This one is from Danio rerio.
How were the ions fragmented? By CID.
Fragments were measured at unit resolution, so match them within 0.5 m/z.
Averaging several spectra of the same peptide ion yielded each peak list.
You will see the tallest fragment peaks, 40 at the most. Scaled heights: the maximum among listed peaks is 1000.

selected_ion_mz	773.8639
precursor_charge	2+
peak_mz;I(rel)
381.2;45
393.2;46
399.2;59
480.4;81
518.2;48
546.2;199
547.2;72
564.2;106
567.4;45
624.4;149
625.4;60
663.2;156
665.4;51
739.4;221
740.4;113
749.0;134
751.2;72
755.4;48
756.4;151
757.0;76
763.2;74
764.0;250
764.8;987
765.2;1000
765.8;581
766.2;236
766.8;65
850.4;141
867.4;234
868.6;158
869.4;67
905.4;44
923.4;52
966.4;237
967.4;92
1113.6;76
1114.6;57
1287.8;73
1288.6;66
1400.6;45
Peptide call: QMSSFVQDGSSFVK (99%)
Formula: C67H103N17O23S | Calculated mass: 1545.7133 Da | Stretches of unproven order: Q1-M2, F12-K14
Explained peaks:
  393.2 y3+
  480.4 y4+
  564.2 b5-NH3+
  567.4 y5+
  624.4 y6+
  625.4 y6+ 13C
  663.2 b6-NH3+
  739.4 y7+
  740.4 y7+ 13C
  765.2 p-H2O++
  850.4 y8-NH3+
  867.4 y8+
  868.6 y8+ 13C
  905.4 b8-H2O+
  923.4 b8+
  966.4 y9+
  967.4 y9+ 13C
  1113.6 y10+
  1114.6 y10+ 13C
  1287.8 y12+